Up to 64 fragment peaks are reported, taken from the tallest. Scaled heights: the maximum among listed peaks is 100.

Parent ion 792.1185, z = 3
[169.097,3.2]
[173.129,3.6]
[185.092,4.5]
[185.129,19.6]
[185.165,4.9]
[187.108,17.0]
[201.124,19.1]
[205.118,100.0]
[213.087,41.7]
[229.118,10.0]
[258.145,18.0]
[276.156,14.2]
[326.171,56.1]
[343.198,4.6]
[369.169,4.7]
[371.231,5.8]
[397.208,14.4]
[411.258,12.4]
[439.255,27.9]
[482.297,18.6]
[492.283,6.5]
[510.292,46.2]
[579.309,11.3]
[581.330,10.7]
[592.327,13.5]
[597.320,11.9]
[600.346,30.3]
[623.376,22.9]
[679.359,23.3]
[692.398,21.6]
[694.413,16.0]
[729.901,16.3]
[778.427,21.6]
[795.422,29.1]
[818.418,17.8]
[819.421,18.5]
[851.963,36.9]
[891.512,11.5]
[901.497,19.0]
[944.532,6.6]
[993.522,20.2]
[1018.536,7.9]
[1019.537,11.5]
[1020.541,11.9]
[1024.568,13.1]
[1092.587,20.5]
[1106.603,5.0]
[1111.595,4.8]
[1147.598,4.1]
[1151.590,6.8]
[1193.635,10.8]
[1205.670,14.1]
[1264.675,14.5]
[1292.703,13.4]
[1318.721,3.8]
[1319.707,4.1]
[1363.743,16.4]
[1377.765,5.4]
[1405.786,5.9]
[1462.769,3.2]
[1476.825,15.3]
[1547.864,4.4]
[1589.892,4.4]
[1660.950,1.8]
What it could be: {"LAPDLLASISNISPHLMIVIASV": "very likely"}
Modified residues: none
Elemental formula: C108H184N26O31S
Theoretical neutral mass: 2373.3342 Da
Precursor mass error: -0.2 ppm
Matched intensity: 40%
Bonds covered: 7 of 22
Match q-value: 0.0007
Protein match: Msx2-interacting protein (Spen, Q62504)
Position in protein: 3622-3644
Measured neutral mass: 2373.334 Da
Marked peaks: 185.129 = b2 | 187.108 = y2-18 | 205.118 = y2 | 258.145 = y3-18 | 276.156 = y3 | 326.171 = int(PDL) | 371.231 = y4-18 | 397.208 = b4 | 439.255 = int(PDLL) | 482.297 = a5 | 492.283 = b5-18 | 510.292 = b5 | 592.327 = int(PHLMI) | 597.320 = int(PDLLAS) | 623.376 = b6 | 694.413 = b7

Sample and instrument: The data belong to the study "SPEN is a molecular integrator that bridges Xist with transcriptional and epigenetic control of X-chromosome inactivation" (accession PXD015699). The sample material stems from Mus musculus. Experimental condition: material: nuclear extract; extract: GFP-trap immunoprecipitate. The peptides come from proteins digested with trypsin. Spectra from Q Exactive HF-X, fragmentation method HCD.